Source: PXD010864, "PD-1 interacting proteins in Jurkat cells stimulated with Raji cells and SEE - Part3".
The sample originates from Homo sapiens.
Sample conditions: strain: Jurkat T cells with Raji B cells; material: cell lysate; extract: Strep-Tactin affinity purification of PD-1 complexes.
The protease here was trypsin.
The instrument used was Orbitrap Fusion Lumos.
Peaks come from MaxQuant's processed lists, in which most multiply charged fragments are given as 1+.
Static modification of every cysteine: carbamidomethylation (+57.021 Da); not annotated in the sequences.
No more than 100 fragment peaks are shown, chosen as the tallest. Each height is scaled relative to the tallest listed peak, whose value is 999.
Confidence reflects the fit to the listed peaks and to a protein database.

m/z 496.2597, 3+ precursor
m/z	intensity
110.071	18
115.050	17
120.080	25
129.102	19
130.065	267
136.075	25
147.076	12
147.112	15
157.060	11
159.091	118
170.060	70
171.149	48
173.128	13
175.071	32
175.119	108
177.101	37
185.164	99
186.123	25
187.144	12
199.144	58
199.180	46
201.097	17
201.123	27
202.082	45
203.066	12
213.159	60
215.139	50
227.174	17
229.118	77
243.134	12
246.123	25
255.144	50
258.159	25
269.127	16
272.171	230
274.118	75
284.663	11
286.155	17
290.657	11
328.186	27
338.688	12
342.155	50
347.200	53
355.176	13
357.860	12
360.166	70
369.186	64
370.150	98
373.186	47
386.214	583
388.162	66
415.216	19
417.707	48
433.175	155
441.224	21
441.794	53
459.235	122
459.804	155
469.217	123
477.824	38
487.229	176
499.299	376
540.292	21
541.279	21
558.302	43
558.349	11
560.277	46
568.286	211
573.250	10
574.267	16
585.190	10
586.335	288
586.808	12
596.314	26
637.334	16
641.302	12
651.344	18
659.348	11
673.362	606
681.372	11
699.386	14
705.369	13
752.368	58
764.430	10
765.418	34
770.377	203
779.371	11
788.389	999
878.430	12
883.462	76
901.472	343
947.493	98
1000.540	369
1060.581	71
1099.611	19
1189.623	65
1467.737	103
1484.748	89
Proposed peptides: {"GGSWVVIDSSINPR": "secure"}
Mods: none | Calculated mass: 1485.7576 Da | Error: -0.2 ppm | Intensity explained: 74% | Bonds covered: 12 of 13 | Source protein: Acetyl-CoA carboxylase 1 (ACACA, Q13085)
Marked peaks:
115.050: b2+
147.076: SS-CO internal
157.060: SS-H2O internal
159.091: immonium W
171.149: VV-CO internal
173.128: SI-CO internal
175.071: SS internal
175.119: y1+
185.164: VI-CO internal
199.144: VV internal
201.123: SI internal
202.082: b3+
203.066: DS internal
213.159: VI internal
229.118: ID internal
246.123: SW-CO internal
255.144: y2-NH3+
258.159: WV-CO internal
272.171: y2+
274.118: SW internal
284.663: y5-H2O++
286.155: WV internal
328.186: VID internal
355.176: SWV-H2O internal
360.166: a4+
369.186: y3-NH3+
370.150: b4-H2O+
373.186: SWV internal
386.214: y3+
388.162: b4+
415.216: VIDS internal
459.235: a5+
469.217: b5-H2O+
487.229: b5+
499.299: y4+
568.286: b6-H2O+
586.335: y5+
673.362: y6+
681.372: b7-H2O+
699.386: b7+
770.377: y7-H2O+
788.389: y7+
883.462: y8-H2O+
901.472: y8+
1000.540: y9+
1099.611: y10+